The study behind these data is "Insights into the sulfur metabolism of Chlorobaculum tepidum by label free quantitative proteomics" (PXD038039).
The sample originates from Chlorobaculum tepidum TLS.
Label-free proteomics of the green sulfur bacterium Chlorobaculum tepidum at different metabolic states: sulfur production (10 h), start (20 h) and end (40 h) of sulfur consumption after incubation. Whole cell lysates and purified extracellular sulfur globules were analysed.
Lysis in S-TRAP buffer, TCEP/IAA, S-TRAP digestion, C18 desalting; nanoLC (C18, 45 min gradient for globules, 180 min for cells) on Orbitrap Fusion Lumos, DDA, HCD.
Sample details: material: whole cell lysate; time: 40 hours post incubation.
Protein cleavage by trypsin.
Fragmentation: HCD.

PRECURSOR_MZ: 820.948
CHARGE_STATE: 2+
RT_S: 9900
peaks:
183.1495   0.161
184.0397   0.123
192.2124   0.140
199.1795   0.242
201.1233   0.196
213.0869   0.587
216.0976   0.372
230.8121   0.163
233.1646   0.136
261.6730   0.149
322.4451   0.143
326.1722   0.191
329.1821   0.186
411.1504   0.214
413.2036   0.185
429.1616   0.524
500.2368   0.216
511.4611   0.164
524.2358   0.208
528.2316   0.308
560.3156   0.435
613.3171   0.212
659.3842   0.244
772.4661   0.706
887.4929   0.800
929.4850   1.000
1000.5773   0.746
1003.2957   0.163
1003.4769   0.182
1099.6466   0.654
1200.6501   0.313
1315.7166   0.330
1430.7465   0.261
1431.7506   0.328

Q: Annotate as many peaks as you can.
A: y5 = 560.3156; y6 +V = 659.3842; y7 +L = 772.4661; y8 +D = 887.4929; y9 +L = 1000.5773; y10 +V = 1099.6466; y12 +SE = 1315.7166; y13 +D = 1430.7465; b3 +LPD = 326.1722; b4 +S = 413.2036; b5-H2O = 524.2358; a2 = 183.1495; internal SL = 201.1233; internal PD = 213.0869; internal PDSE = 429.1616; internal PDSEV = 528.2316; y13 13C = 1431.7506

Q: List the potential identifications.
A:
1. LPDSEVLDLVSLANR 99%

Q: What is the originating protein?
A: Biotin synthase (bioB, Q8KGB6), residues 33 to 47.

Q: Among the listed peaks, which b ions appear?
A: b3 and b4.

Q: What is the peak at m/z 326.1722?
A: The annotation at m/z 326.1722 is b3, which stands for the first 3 residues (LPD), charge 1+.

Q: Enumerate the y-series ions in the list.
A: y5, y6, y7, y8, y9, y10, y12 and y13.